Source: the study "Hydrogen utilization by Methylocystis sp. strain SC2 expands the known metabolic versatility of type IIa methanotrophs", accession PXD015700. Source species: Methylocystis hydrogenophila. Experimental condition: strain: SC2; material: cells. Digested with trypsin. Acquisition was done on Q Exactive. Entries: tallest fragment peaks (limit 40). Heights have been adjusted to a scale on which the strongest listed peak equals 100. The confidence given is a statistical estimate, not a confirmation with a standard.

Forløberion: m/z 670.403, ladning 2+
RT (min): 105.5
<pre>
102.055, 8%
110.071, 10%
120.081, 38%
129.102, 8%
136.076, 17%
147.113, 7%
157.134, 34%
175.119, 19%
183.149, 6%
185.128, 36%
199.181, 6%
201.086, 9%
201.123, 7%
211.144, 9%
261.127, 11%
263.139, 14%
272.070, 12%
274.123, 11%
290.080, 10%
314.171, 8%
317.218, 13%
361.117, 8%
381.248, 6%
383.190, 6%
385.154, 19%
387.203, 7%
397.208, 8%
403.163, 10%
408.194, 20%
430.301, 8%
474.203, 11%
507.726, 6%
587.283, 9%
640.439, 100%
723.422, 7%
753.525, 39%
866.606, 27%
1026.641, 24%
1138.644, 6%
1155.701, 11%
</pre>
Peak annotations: 147.113 y_1, 317.218 y_3, 430.301 y_4, 640.439 y_6, 753.525 y_7, 866.606 y_8, 1026.641 y_9, 185.128 b_2, 314.171 b_3, 474.203 b_4, 587.283 b_5, 129.102 y_1-H2O, 1138.644 y_10-NH3, 157.134 a_2, 183.149 internal IP-CO, 201.086 internal AE, 211.144 internal IP, 272.070 internal EC[Carbamidomethyl]-H2O, 274.123 internal C[Carbamidomethyl]L, 290.080 internal EC[Carbamidomethyl], 361.117 internal AEC[Carbamidomethyl], 381.248 internal PLIG, 385.154 internal EC[Carbamidomethyl]L-H2O, 403.163 internal EC[Carbamidomethyl]L, 102.055 imm. E
Matches:
  LAEC[Carbamidomethyl]LIPLIGLK - near certain
Mods: carbamidomethylation on C4; Formula: C62H110N14O16S; Monoisotopic mass: 1338.7945 Da; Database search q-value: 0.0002; Source protein: Protein nucleotidyltransferase YdiU (ydiU, A0A3G8M1X1); Measured neutral mass: 1338.791 Da; Residues the ladder does not order: L1-A2, P7-L8, G10-L11